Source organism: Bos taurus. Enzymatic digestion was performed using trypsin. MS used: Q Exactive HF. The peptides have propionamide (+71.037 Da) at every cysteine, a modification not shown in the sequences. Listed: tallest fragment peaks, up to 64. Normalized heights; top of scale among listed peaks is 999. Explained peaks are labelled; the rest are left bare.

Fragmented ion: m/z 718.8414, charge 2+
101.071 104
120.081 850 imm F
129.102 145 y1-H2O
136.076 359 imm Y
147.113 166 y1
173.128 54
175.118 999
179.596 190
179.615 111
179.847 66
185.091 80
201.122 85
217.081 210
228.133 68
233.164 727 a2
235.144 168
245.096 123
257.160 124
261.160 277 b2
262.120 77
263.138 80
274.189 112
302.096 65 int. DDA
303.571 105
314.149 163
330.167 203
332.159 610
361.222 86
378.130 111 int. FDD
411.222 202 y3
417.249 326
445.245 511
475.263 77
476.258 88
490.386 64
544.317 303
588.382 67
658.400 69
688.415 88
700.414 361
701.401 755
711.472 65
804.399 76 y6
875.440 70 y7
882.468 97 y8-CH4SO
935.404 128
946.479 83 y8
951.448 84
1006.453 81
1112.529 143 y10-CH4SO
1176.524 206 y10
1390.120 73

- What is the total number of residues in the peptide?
  12 residues in total.

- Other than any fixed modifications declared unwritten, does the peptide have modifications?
  Yes. To be listed: oxidation on M7.

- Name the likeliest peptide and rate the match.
  LFDDAAM(ox)FVYTK, confident

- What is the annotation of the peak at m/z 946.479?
  m/z 946.479 is identified as y8, representing the last 8 residues (AAMFVYTK), charge 1+.

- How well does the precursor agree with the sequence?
  The calculated value is m/z 718.8420, and the resulting error is -0.8 ppm.